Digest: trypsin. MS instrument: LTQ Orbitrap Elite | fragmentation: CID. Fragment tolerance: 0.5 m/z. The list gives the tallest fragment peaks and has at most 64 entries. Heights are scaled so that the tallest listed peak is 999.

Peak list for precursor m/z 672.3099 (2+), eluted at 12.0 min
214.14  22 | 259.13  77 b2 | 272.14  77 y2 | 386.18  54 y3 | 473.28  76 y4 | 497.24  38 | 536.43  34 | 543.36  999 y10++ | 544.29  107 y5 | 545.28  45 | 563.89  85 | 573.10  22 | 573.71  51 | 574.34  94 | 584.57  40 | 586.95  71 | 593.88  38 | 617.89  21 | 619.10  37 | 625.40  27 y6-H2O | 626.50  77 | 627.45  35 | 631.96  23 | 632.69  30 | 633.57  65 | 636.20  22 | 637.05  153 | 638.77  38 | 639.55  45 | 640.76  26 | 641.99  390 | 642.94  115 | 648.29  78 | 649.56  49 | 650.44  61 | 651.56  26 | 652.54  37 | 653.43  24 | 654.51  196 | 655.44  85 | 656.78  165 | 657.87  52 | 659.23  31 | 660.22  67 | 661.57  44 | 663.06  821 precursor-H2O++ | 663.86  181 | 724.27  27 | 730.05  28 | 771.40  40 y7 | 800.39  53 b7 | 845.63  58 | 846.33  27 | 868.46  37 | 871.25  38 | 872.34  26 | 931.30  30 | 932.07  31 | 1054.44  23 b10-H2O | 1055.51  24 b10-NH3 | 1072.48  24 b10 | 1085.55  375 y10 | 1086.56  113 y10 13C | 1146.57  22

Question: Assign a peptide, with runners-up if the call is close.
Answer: [Carbamidomethyl]-NSPGC[Carbamidomethyl]QVASNPR [good]

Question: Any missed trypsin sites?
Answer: Missed cleavages: none.

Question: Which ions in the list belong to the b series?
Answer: b2, b7 and b10.

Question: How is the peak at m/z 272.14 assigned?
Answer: Assignment for m/z 272.14: y2, i.e. the last 2 residues (PR), charge 1+.

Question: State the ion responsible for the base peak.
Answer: m/z 543.36 is identified as y10++, representing the last 10 residues (PGCQVASNPR), charge 2+.